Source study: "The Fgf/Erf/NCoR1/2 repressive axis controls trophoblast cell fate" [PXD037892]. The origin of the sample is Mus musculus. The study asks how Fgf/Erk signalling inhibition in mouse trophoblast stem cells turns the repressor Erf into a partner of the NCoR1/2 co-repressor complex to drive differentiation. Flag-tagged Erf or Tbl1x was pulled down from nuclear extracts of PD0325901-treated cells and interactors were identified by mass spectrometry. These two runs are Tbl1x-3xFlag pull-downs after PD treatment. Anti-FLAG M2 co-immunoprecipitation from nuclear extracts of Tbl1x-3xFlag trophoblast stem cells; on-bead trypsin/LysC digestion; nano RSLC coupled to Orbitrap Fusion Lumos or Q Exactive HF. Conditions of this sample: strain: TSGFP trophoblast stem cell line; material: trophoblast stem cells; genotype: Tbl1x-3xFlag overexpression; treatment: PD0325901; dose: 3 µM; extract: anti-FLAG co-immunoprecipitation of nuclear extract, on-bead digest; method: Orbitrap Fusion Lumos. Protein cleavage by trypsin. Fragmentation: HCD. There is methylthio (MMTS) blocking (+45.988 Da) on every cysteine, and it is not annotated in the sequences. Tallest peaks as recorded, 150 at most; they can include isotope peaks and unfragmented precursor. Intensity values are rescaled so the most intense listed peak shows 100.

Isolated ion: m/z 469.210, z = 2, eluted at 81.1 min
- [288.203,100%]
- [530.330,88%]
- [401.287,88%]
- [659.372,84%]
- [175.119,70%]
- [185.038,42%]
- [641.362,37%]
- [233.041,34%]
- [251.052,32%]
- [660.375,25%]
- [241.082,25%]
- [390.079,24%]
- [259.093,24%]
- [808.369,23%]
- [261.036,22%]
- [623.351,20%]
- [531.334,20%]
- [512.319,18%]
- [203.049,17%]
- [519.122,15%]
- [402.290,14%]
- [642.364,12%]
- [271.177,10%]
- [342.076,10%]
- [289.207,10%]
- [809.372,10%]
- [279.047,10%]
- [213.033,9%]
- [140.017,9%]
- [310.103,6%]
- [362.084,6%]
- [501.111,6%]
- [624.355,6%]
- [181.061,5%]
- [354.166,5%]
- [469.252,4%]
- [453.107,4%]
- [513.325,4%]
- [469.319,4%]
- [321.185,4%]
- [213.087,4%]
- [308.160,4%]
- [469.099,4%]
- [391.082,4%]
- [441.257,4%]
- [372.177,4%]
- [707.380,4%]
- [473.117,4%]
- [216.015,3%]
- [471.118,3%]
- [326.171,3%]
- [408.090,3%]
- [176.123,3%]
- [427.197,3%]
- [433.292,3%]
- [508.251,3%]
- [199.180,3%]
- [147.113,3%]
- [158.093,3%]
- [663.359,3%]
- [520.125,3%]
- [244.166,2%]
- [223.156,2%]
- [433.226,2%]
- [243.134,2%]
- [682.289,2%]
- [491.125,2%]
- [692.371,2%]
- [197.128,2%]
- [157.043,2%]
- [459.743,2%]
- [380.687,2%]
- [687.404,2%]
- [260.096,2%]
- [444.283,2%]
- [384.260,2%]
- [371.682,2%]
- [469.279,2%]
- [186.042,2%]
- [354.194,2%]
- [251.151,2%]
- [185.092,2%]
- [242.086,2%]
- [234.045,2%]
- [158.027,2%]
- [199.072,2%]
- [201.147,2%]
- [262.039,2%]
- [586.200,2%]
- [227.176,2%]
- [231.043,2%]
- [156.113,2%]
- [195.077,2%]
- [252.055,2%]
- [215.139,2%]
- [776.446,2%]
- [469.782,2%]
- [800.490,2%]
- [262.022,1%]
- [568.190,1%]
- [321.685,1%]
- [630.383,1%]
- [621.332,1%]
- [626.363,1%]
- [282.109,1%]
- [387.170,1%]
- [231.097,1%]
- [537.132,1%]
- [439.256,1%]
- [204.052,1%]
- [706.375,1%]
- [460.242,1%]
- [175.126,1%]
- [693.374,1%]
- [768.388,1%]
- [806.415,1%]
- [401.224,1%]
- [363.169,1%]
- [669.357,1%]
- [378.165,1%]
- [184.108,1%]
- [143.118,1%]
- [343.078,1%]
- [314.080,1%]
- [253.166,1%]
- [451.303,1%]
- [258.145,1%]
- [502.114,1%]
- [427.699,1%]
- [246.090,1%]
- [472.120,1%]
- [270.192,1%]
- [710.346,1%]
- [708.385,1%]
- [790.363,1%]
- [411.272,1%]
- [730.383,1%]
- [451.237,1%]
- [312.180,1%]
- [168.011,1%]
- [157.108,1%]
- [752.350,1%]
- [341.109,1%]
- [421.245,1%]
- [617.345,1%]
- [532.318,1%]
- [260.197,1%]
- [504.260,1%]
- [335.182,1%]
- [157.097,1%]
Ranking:
- ECEEIIR (prob. 99%)
Molecular formula: C37H64N10O14S2
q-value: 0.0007
Explained peaks:
288.203 y2
530.330 y4
401.287 y3
659.372 y5
175.119 y1
641.362 y5-H2O
251.052 a2
660.375 y5 isotope
241.082 internal-EE-H2O
390.079 b3-H2O
259.093 internal-EE
808.369 y6
261.036 b2-H2O
531.334 y4 isotope
512.319 y4-H2O
519.122 b4-H2O
402.290 y3 isotope
642.364 y5-H2O isotope
271.177 y2-NH3
289.207 y2 isotope
809.372 y6 isotope
279.047 b2
354.166 internal-EEI-H2O
513.325 y4-H2O isotope
321.185 y5-H2O++
391.082 b3-H2O isotope
372.177 internal-EEI
408.090 b3
176.123 y1 isotope
199.180 internal-II-CO
158.093 y1-NH3
520.125 b4-H2O isotope
243.134 internal-EI
260.096 internal-EE isotope
384.260 y3-NH3
242.086 internal-EE-H2O isotope
262.039 b2-H2O isotope
227.176 internal-II
252.055 a2 isotope
215.139 internal-EI-CO
321.685 y5-H2O++ isotope
231.097 internal-EE-CO
537.132 b4
270.192 y2-H2O
790.363 y6-H2O
157.108 y1-H2O